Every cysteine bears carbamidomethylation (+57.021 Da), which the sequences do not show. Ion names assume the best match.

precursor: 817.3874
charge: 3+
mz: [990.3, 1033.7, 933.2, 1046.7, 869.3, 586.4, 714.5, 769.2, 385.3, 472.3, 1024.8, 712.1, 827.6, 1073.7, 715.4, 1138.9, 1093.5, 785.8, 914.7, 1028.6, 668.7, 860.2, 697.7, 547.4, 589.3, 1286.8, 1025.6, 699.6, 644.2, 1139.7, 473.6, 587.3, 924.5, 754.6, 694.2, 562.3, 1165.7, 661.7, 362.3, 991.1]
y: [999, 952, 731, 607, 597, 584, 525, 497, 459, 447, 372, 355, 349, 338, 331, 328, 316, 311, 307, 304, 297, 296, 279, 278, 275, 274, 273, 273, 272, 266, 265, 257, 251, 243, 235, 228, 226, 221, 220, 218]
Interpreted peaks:
990.3,b20++
1033.7,b21++
933.2,b19++
869.3,b18++
586.4,y5+
714.5,y6+
769.2,b16++
385.3,y3+
472.3,y4+
712.1,b15++
827.6,y7+
1138.9,b23++
1093.5,b10+
914.7,y8+
1028.6,y9+
668.7,b14++
547.4,b10++
589.3,b5+
1286.8,y13+
644.2,y13++
587.3,y5+ isotope
Leading candidate: RFPSTGSCAEAGGGSNSLQNSPIR
Confidence: very high
Formula: C99H160N34O37S
Organism: Homo sapiens
Observed mass: 2449.140 Da
Residues the ladder does not order: R1-T5, G6-E10, P22-I23

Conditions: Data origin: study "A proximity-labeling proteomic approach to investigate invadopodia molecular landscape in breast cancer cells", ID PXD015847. Sample from Homo sapiens. BioID proximity biotinylation was used to map the in-cell neighbours of the invadopodia protein Tks5 in MDA-MB-231 breast cancer cells seeded on gelatin. Biotinylated proteins captured from cells expressing full-length Tks5-BirA*, PX-domain-deleted Tks5-BirA* (short form, not localized to invadopodia) or BirA* alone were compared by label-free quantification, with biological duplicates each injected three times. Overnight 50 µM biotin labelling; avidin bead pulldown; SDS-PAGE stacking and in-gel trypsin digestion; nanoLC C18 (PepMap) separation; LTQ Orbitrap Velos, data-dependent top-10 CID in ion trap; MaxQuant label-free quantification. Sample details: strain: MDA-MB-231; material: cells; extract: avidin pulldown of biotinylated proteins. Proteins were proteolysed with trypsin. Note that the instrument was LTQ Orbitrap Velos. Fragment m/z values are accurate only to about 0.5.